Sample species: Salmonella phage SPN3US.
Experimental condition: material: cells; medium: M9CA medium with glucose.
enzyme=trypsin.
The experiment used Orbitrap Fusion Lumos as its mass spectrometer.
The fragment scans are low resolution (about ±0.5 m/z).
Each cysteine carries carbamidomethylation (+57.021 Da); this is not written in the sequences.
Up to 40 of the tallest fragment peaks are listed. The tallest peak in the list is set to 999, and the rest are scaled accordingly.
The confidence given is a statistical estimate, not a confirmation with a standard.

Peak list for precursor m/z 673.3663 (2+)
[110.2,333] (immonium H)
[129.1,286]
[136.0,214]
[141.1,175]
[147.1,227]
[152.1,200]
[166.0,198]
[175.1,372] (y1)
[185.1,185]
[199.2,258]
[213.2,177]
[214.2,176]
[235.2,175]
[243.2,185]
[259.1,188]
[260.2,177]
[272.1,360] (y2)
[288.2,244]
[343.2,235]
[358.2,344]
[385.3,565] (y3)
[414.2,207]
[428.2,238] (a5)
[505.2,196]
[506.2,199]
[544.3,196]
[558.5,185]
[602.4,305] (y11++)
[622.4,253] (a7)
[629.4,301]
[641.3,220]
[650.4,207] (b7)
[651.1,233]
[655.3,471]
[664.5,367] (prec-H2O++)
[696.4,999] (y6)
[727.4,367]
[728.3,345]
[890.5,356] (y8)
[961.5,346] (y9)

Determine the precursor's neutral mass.
1344.718 Da, calculated as (m/z − 1.00728) × 2.

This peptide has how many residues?
Residues: 13.

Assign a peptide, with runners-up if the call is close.
AALEAGHPVDLPR
Conf.: 0.99